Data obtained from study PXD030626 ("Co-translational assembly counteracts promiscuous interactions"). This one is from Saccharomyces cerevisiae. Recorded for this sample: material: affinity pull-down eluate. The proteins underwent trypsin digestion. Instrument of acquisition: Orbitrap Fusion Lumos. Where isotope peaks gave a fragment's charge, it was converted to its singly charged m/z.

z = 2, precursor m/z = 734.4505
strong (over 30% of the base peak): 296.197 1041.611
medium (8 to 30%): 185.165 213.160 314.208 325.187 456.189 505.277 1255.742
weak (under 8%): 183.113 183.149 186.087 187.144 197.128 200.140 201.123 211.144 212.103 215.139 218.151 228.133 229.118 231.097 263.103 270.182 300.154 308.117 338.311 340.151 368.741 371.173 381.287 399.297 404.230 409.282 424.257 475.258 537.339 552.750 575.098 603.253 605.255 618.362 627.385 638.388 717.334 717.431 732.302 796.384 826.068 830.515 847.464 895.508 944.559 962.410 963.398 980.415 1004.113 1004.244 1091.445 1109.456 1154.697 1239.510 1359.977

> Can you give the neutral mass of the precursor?
Subtract 1.00728 from the m/z and multiply the result by 2: 1466.886 Da.

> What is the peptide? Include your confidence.
LVTIPNLVITWAK
Estimated confidence: 99%
Lower-ranked matches: -

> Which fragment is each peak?
183.149: int IP-CO | 185.165: a(2) | 187.144: int TI-CO | 197.128: int TI-H2O | 200.140: y(2)-H2O | 201.123: y(2)-NH3 | 211.144: int IP | 212.103: int PN | 213.160: b(2) | 215.139: int TI | 218.151: y(2) | 228.133: int NL | 296.197: b(3)-H2O | 314.208: b(3) | 325.187: int IPN | 404.230: y(3) | 409.282: b(4)-H2O | 424.257: int PNLV | 505.277: y(4) | 537.339: int PNLVI | 618.362: y(5) | 638.388: b(6) | 717.431: y(6) | 830.515: y(7) | 944.559: y(8) | 1041.611: y(9) | 1154.697: y(10) | 1255.742: y(11)

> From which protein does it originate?
Histidine protein methyltransferase 1 (HPM1, P40481), residues 201 to 213.

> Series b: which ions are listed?
b2, b3 and b6.

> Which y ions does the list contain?
y2, y3, y4, y5, y6, y7, y8, y9, y10 and y11.

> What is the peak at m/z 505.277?
At m/z 505.277 the ion is y(4), which denotes the last 4 residues (TWAK), charge 1+.